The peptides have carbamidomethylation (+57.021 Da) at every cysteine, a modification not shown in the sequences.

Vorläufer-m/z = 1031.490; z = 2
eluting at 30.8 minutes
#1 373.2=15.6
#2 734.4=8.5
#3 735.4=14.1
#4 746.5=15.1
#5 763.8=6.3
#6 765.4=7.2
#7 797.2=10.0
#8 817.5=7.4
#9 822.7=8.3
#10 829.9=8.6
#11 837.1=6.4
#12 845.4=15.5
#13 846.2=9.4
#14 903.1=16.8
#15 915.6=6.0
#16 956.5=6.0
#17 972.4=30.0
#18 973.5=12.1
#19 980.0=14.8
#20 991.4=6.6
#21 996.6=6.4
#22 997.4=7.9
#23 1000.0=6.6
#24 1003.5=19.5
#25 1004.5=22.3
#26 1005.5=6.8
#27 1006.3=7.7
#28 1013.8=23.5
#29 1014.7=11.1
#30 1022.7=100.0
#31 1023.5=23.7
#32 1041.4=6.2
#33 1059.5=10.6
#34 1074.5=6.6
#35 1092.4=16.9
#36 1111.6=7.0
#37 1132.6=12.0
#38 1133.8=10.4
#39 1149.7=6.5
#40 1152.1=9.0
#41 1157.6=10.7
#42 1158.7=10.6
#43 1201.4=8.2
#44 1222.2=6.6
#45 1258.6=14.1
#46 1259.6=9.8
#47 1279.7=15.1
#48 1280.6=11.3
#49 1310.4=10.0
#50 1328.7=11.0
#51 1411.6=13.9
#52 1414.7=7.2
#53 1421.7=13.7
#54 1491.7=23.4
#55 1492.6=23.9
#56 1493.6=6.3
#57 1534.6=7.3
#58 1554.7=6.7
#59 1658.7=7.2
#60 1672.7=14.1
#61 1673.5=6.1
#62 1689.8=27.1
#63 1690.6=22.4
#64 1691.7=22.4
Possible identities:
  EKDPTPDFEPGDFTLPEK (prob. 99%)
PTMs: none
Molecular formula: C93H136N20O33
Calculated monoisotopic mass: 2060.9579 Da
Cleavages seen: 7 of 17
Ion assignments: b3 or y3 at 373.2, y6 at 734.4, y13(2+) at 746.5, b7-H2O at 765.4, y14(2+) at 797.2, y15(2+) or b15(2+) at 845.4, y16(2+) at 903.1, y9 at 1003.5, precursor-H2O(2+) at 1022.7, b9-H2O at 1041.4, b9 at 1059.5, y10 at 1132.6, y11 at 1279.7, y11 M+1 at 1280.6, b12 at 1328.7, y13 at 1491.7, y13 M+1 at 1492.6, b15-NH3 or y15-NH3 at 1672.7, y15 or b15 at 1689.8

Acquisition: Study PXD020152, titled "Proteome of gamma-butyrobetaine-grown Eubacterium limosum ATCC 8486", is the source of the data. Organism of origin: Eubacterium limosum. Conditions of this sample: strain: ATCC 8486; genome: CP019962.1; material: cells; treatment: gamma-butyrobetaine as growth substrate; dose: 50 mM; medium: defined anaerobic low salt medium. Protease: trypsin. The measurements were made on Orbitrap Fusion. MS2 resolution: low (0.5 m/z tolerance).